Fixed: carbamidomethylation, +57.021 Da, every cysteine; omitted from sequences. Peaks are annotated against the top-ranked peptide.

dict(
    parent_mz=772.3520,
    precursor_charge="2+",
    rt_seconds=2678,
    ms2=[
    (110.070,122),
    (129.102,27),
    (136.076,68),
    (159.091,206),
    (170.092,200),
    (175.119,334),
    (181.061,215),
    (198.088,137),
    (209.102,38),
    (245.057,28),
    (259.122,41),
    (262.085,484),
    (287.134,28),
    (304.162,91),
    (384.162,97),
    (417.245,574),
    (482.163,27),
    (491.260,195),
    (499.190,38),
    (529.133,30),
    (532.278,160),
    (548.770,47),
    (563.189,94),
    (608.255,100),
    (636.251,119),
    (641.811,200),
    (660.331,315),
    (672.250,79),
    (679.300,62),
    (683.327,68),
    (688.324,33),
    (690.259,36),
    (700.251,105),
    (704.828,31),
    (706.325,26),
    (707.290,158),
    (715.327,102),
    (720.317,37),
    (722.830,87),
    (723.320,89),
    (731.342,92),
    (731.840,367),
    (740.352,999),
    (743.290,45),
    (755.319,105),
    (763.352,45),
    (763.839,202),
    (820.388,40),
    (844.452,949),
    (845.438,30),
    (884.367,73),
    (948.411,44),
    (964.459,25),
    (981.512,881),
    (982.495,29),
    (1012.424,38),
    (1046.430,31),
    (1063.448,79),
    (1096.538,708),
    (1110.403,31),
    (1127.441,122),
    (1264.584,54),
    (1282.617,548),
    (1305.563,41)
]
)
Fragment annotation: y1 at 175.119, y2 at 304.162, y3 at 417.245, y4 at 532.278, y5 at 660.331, y7 at 844.452, y8 at 981.512, y8^2 at 491.260, y9 at 1096.538, y9^2 at 548.770, y10 at 1282.617, y10^2 at 641.811, y11^2 at 715.327, b2 at 262.085, b4 at 563.189, b5 at 700.251, b7 at 884.367, b8 at 1012.424, y2-NH3 at 287.134, y11-CH4SO^2 at 683.327, y11-H2O^2 at 706.325, b2-CH4SO at 198.088, b2-NH3 at 245.057, b4-CH4SO at 499.190, b5-CH4SO at 636.251, b6-CH4SO at 707.290, parent-CH4SO^2 at 740.352, parent-H2O^2 at 763.352, parent-NH3^2 at 763.839, internal-HA at 209.102, imm. H at 110.070, imm. W at 159.091
Leading candidate: NM[+15.9949]WDHALQDIER
ID confidence: 99%
Alternatives: none
Chemical formula: C65H98N20O22S
Precursor error: +0.6 ppm
Explained intensity: 77%
Cleavages seen: 10 of 11
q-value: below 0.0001
Source protein: Actin-like ATPase domain-containing protein (SMACR_05288, A0A8S8ZKZ6)
Residues: 188-199
Organism: Sordaria macrospora
Order not shown by the fragments: A6-L7

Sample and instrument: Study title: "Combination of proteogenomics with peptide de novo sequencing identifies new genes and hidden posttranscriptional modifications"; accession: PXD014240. The analysed material came from Sordaria macrospora. Experimental condition: strain: R19027 (wild type); genotype: wild type; genome: PRJNA391581; material: mycelium; time: 7 days; medium: BMM liquid medium; method: trypsin digestion, pH 8. Digestion protease: trypsin.